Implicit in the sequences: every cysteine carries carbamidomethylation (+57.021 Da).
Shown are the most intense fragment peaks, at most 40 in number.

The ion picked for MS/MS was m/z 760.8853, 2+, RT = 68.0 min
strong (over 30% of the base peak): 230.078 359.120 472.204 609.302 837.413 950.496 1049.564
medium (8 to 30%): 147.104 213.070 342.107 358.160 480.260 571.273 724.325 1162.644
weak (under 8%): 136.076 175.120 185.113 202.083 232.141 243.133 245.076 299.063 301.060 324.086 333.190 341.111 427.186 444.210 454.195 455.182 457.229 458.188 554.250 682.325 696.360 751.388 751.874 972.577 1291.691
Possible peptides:
1) NDEIVIIDEFTGR	confident, 99%
Molecular formula: C66H105N17O24 | Theoretical neutral mass: 1519.7518 Da | Share of listed intensity explained: 90% | Backbone bonds with an ion: 11 of 12 | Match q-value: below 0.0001 | Protein match: Protein translocase subunit SecA (secA, Q57AV4) | Protein positions: 319-331 | Taxon: Brucella abortus | Precursor neutral mass: 1519.756 Da | Residues the ladder does not order: N1-D2
Matched peaks: 175.12 (y1 +R), 232.14 (y2 +G), 333.19 (y3 +T), 480.26 (y4 +F), 609.30 (y5 +E), 724.33 (y6 +D), 837.41 (y7 +I), 950.50 (y8 +I), 1049.56 (y9 +V), 1162.64 (y10 +I), 1291.69 (y11 +E), 230.08 (b2 +ND), 359.12 (b3 +E), 472.20 (b4 +I), 571.27 (b5 +V), 341.11 (b3-H2O), 454.20 (b4-H2O), 455.18 (b4-NH3), 554.25 (b5-NH3), 202.08 (a2), 444.21 (a4), 751.87 (precursor-H2O 2+), 243.13 (int. EI), 245.08 (int. DE), 358.16 (int. DEI), 457.23 (int. DEIV)

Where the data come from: The sample was obtained from Brucella abortus. The protease here was trypsin. Mass spectrometer: Q Exactive.